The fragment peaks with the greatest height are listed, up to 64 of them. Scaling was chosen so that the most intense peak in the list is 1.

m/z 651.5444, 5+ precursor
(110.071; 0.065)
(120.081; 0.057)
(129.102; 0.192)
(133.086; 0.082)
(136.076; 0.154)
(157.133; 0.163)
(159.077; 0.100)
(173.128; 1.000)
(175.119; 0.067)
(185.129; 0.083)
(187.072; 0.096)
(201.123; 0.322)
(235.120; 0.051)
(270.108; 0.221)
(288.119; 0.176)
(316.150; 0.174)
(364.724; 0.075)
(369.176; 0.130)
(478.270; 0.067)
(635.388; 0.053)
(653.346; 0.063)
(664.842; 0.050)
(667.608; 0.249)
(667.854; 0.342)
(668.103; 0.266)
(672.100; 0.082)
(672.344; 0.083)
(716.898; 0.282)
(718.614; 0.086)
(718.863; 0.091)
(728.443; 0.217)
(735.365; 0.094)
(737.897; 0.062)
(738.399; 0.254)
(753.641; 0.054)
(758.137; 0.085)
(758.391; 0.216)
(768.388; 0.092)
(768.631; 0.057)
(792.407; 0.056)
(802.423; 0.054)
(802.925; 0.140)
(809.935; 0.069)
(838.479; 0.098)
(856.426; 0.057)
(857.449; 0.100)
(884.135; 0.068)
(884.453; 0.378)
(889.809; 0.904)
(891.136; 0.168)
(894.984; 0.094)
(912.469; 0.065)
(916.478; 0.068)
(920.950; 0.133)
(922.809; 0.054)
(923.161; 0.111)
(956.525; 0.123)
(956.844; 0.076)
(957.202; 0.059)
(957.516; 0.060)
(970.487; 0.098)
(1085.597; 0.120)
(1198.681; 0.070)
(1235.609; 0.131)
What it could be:
1. SLDATVPYYRDALGLGEPHIEEVPTQKVR (strong, 90%)
Molecular formula: C145H229N39O46
Calculated monoisotopic mass: 3252.6779 Da
Observed mass: 3252.686 Da
Stretches of unproven order: S1-L2, A4-V6, Y8-L13, G14-L15, G16-E17, P18-H19, E21-V23, P24-V28
Peak identities: imm(H) at 110.071 | imm(Y) at 136.076 | int(AL-CO) at 157.133 | int(DA-CO) at 159.077 | a2 at 173.128 | y1 at 175.119 | int(AL) at 185.129 | int(DA) at 187.072 | b2 at 201.123 | int(PH) at 235.120 | int(DAT-H2O) at 270.108 | int(DAT) at 288.119 | b3 at 316.150 | y6++ at 364.724 | b4-H2O at 369.176 | y12+++ at 478.270 | y12++ at 716.898 | y6 at 728.443 | y14++ at 809.935 | y22+++ at 857.449 | y23+++ at 889.809 | y16++ at 894.984 | y9 at 1085.597 | y10 at 1198.681

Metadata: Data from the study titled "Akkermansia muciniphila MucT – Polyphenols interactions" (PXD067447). Material from Akkermansia muciniphila ATCC BAA-835 was analysed. Conditions of this sample: strain: MucT (ATCC BAA-835); material: cells; medium: basal medium; treatment: vehicle control; time: 21 h. Protease: trypsin. Precursors were fragmented using HCD; instrument: Orbitrap Exploris 480.